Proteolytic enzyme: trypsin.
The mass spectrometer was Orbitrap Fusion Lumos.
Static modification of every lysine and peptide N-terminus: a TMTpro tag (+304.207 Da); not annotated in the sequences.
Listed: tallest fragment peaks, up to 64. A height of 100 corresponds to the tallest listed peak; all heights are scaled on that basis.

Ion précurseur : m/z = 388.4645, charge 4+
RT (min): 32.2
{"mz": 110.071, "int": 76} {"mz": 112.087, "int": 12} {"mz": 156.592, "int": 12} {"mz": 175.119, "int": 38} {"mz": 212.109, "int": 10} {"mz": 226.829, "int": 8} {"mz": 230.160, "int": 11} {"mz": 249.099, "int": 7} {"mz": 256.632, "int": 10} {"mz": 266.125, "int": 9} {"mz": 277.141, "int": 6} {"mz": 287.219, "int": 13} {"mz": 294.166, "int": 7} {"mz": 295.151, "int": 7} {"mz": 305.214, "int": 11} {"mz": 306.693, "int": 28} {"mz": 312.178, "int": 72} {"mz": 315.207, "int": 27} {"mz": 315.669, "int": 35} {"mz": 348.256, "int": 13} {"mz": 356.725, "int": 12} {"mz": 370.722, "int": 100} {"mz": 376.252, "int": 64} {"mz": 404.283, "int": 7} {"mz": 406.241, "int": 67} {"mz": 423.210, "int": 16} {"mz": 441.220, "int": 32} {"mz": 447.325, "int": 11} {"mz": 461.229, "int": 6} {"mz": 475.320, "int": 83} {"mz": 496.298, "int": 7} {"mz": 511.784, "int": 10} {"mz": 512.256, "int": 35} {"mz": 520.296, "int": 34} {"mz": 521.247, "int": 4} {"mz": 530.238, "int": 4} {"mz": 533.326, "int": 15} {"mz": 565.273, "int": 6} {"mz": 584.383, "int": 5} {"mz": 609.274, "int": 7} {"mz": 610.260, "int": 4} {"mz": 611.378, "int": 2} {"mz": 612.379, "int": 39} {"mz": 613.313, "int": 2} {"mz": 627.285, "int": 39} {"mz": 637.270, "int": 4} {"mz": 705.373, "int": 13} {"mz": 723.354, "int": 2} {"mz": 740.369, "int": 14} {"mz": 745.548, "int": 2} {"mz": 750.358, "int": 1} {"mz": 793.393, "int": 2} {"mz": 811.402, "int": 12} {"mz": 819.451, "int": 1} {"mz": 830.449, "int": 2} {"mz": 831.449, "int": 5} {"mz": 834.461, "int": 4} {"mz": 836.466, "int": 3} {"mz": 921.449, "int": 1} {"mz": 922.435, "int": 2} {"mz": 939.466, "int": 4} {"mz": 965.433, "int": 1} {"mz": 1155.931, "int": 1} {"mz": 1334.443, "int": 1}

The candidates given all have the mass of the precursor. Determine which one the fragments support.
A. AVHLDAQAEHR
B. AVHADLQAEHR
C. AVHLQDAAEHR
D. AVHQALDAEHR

D = AVHQALDAEHR. The number of matched b and y ions is 12 for A, 12 for B, 12 for C and 17 for D.

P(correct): 99%
Marked peaks:
| m/z | ion |
|---|---|
| 175.119 | y1 |
| 312.178 | y2 |
| 156.592 | y2^2 |
| 441.220 | y3 |
| 512.256 | y4 |
| 256.632 | y4^2 |
| 627.285 | y5 |
| 740.369 | y6 |
| 811.402 | y7 |
| 939.466 | y8 |
| 376.252 | b1 |
| 475.320 | b2 |
| 612.379 | b3 |
| 306.693 | b3^2 |
| 370.722 | b4^2 |
| 406.241 | b5^2 |
| 520.296 | b7^2 |
| 294.166 | y2-H2O |
| 295.151 | y2-NH3 |
| 423.210 | y3-H2O |
| 212.109 | y3-H2O^2 |
| 609.274 | y5-H2O |
| 610.260 | y5-NH3 |
| 793.393 | y7-H2O |
| 921.449 | y8-H2O |
| 922.435 | y8-NH3 |
| 461.229 | y8-H2O^2 |
| 511.784 | b7-NH3^2 |
| 348.256 | a1 |
| 447.325 | a2 |
| 584.383 | a3 |
| 266.125 | int(HQ) |
| 110.071 | immonium H |
| 112.087 | immonium R-NH3 |
| 305.214 | cleaved tag |